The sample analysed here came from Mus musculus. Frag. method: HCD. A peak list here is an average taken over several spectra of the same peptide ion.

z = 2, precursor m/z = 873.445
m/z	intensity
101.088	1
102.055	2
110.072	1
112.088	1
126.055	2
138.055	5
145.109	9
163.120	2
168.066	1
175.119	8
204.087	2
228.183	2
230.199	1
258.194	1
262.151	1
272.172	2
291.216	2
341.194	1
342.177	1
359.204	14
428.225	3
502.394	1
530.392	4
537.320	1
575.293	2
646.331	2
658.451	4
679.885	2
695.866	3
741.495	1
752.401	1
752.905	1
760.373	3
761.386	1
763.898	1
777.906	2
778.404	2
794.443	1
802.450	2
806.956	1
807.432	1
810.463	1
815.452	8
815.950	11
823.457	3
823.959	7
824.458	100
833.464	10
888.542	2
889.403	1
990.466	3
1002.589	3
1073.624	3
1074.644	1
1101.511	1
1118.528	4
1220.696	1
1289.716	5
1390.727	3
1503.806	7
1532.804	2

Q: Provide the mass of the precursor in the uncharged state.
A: Mass (neutral) 1744.875 Da, computed as (m/z − 1.00728) × 2.

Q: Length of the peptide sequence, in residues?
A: 12 residues long.

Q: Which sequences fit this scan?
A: [iTRAQ4plex]-LK[iTRAQ4plex]QTENAFS[Phospho]PSR, probability 99%

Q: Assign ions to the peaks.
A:
102.055  imm E
112.088  imm R-NH3
145.109  tag ion
175.119  y1
230.199  a1
258.194  b1
262.151  y2
341.194  y3-H2O
342.177  y3-NH3
359.204  y3
428.225  y4-H3PO4
502.394  a2
530.392  b2
537.320  b7²⁺
575.293  y5-H3PO4
646.331  y6-H3PO4
658.451  b3
695.866  y11-H3PO4²⁺
741.495  b4-H2O
760.373  y7-H3PO4
761.386  y7-H3PO4 iso1
824.458  p-H3PO4²⁺
888.542  b5
990.466  y9-H3PO4
1002.589  b6
1073.624  b7
1074.644  b7 iso1
1118.528  y10-H3PO4
1220.696  b8
1289.716  b9-H3PO4
1390.727  y11-H3PO4

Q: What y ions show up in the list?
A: y1, y2 and y3.

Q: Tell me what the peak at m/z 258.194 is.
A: It is b1 at m/z 258.194: the first residue (L), charge 1+.

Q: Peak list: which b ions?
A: b1, b2, b3, b5, b6, b7 and b8.